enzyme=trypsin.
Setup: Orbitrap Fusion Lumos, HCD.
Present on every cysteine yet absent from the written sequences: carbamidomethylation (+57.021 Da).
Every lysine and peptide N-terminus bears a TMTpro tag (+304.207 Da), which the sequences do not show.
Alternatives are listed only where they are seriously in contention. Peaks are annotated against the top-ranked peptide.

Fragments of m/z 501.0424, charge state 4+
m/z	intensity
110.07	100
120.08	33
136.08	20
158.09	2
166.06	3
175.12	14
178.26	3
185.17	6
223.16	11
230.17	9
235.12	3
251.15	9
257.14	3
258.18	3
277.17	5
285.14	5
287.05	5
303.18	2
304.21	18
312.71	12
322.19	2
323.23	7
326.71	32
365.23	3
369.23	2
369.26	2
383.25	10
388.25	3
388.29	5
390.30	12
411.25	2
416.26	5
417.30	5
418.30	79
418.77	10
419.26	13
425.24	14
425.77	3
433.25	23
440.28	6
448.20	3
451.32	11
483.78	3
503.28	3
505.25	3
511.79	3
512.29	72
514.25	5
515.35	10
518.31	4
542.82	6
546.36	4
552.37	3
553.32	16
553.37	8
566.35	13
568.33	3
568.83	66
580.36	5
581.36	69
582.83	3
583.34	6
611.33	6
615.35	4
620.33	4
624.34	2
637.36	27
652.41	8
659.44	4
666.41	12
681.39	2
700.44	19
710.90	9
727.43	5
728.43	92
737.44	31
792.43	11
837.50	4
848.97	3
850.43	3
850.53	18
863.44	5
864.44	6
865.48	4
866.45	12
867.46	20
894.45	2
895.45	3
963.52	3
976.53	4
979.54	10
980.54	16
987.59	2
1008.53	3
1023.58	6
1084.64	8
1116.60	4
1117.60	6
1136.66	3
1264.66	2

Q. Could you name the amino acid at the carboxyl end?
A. It is arginine (R).

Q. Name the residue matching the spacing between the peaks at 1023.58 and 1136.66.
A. The gap amounts to 113.08; the matching residue is leucine or isoleucine (L/I) at residue mass 113.08.

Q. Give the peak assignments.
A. 110.07 = imm. H, 120.08 = imm. F, 136.08 = imm. Y, 158.09 = y1-NH3, 175.12 = y1, 223.16 = int(HI-CO), 251.15 = int(HI), 257.14 = int(FH-CO), 285.14 = int(FH), 304.21 = y2++, 390.30 = a1, 418.30 = b1, 419.26 = y4++, 425.24 = y8+++, 433.25 = b4++, 448.20 = int(YFH), 483.78 = y5++, 503.28 = y6-H2O++, 512.29 = y6++, 518.31 = b6++, 553.37 = a2, 568.83 = y7++, 581.36 = b2, 582.83 = b7++, 624.34 = b8-H2O++, 637.36 = y8++, 700.44 = a3, 710.90 = y9++, 728.43 = b3, 792.43 = y10++, 1023.58 = y6, 1136.66 = y7

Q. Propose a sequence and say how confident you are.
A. LYFHIGETEKR
Probability: 99%
Next best: n/a